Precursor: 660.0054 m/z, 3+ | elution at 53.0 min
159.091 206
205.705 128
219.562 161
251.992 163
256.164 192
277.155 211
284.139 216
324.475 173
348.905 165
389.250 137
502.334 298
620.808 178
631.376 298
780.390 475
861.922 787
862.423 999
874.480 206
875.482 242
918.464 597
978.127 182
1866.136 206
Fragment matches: 159.091 (immonium W); 256.164 (b3); 277.155 (LY internal); 389.250 (y3); 502.334 (y4); 631.376 (y5); 780.390 (y13++); 861.922 (y14++); 862.423 (y14++ 13C); 874.480 (y7); 918.464 (b8)
Candidate: AALYVERDADGWELTLR
Chance of being right: 90%
Modified residues: none
Calculated monoisotopic mass: 1976.9956 Da
Precursor error: -0.6 ppm
Intensity explained: 71%
Bond coverage: 7 of 16
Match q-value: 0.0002
Protein: MaoC-like dehydratase (MSMEI_0364, I7F5F7)
Taxon: Mycolicibacterium smegmatis
Neutral mass: 1976.994 Da
Order not fixed by the main ion series: A1-L3, V5-D8, A9-D10, G11-W12, T15-R17

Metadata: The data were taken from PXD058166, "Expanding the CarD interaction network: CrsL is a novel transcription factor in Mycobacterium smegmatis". This one is from Mycolicibacterium smegmatis. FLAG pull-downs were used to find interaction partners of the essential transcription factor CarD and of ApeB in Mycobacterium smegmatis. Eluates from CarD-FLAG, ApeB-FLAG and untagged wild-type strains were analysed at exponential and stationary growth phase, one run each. Recorded for this sample: material: cells; genotype: CarD-FLAG; treatment: anhydrotetracycline induction; dose: 1 ng/mL anhydrotetracycline; time: stationary phase (24 h); medium: Middlebrook 7H9 with 0.2% glycerol and 0.05% Tween 80; extract: anti-FLAG immunoprecipitation eluate. Peptides were generated by digestion with trypsin. Acquired on Orbitrap Fusion Lumos with HCD.